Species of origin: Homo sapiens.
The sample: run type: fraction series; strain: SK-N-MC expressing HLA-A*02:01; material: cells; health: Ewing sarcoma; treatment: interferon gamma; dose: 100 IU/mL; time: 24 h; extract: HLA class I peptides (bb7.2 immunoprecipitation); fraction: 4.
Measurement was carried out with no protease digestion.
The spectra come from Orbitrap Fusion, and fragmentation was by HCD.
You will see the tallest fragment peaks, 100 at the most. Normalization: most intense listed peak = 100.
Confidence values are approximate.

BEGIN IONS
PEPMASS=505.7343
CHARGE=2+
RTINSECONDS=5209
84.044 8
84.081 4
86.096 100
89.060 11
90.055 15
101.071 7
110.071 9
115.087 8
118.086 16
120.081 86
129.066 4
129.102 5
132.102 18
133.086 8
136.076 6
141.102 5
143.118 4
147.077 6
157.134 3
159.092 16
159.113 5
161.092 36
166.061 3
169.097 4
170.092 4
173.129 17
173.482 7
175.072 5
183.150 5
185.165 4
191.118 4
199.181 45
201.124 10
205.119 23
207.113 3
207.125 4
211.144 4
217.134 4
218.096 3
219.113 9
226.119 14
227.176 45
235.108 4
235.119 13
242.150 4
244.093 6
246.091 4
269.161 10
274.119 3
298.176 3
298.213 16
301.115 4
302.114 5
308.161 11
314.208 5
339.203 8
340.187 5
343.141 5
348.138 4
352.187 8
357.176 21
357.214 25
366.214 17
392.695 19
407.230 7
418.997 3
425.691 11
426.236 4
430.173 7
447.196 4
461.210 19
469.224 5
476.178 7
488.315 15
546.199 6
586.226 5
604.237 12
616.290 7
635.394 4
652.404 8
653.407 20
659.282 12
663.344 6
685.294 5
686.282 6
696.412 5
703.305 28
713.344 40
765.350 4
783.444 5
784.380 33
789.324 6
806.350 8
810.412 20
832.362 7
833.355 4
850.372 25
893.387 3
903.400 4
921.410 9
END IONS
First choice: SSWDQVFAA (confidence 99%)
Modified residues: none | Elemental formula: C46H63N11O15 | Monoisotopic mass: 1009.4505 Da | Mass error: +3.5 ppm | Matched intensity: 27% | From protein: PRELI domain-containing protein 1, mitochondrial (PRELID1, Q9Y255) | Protein positions: 13-21 | Protein's organism: Homo sapiens | Observed mass: 1009.454 Da
Ions assigned: 84.044: Imm-Q-NH3, 90.055: y1+, 101.071: Imm-Q, 120.081: Imm-F, 147.077: a2+, 159.092: Imm-W, 161.092: y2+, 175.072: b2+, 308.161: y3+, 343.141: b3-H2O+, 407.230: y4+, 430.173: internal-WDQ, 476.178: b4+, 586.226: b5-H2O+, 604.237: b5+, 685.294: b6-H2O+, 686.282: b6-NH3+, 703.305: b6+, 832.362: b7-H2O+, 833.355: b7-NH3+, 850.372: b7+, 903.400: b8-H2O+, 921.410: b8+
Apparently also in the isolation window: LLAPFCPHL [z=2] - 132.102: y1+, 227.176: b2+, 269.161: y2+, 298.213: b3+, 366.214: y3+, 469.224: y4+, 616.290: y5+, 713.344: y6+, 784.380: y7+